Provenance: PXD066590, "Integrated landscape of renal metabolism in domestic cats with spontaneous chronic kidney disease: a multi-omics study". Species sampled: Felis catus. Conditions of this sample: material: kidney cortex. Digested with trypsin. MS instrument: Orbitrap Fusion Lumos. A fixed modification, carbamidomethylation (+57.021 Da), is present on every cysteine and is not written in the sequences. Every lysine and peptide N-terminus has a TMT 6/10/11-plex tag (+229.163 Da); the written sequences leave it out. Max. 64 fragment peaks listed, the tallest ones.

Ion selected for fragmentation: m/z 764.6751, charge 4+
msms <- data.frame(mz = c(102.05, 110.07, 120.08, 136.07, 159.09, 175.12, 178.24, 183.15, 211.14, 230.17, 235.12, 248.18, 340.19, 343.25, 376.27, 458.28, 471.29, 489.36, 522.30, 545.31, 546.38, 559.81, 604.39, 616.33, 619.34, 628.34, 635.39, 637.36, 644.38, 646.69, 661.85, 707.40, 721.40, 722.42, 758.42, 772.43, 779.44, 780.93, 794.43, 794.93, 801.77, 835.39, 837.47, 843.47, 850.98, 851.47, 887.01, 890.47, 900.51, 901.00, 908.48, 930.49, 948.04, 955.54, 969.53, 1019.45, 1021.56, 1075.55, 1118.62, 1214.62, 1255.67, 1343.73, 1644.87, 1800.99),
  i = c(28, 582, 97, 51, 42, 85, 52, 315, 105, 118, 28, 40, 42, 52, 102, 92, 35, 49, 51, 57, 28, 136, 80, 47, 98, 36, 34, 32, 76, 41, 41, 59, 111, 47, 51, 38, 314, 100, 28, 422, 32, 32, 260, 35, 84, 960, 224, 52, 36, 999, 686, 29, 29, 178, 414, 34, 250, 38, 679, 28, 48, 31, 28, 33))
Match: LN[Deamidated]SVQSSERPLFLVHPIEGSITVFR
Confidence: 0.99
Modifications: deamidation on N2
Monoisotopic mass: 3054.6705 Da
Mass error: +0.3 ppm
Protein: Fatty acid synthase (FASN, A0ABI7YDG3)
Neutral mass: 3054.671 Da
Order not shown by the fragments: S6-E8, P10-L11, T22-F24
Assigned peaks: 102.05 is imm(E); 110.07 is imm(H); 120.08 is imm(F); 175.12 is y1; 183.15 is PL-CO internal; 211.14 is PL internal; 230.17 is whole tag; 235.12 is HP internal; 340.19 is PIE internal; 343.25 is b1; 458.28 is b2; 471.29 is PLFL internal; 522.30 is y4; 545.31 is b3; 559.81 is y10^2+; 616.33 is b9^2+; 619.34 is y11-H2O^2+; 628.34 is y11^2+; 635.39 is y5; 644.38 is b4; 646.69 is b15^3+; 721.40 is b11^2+; 722.42 is y6; 772.43 is b5; 779.44 is y7; 794.93 is b12^2+; 851.47 is b13^2+; 890.47 is y8-H2O; 901.00 is b14^2+; 908.48 is y8; 969.53 is b15^2+; 1021.56 is y9; 1075.55 is b8; 1118.62 is y10; 1214.62 is b9-NH3; 1255.67 is y11; 1800.99 is b14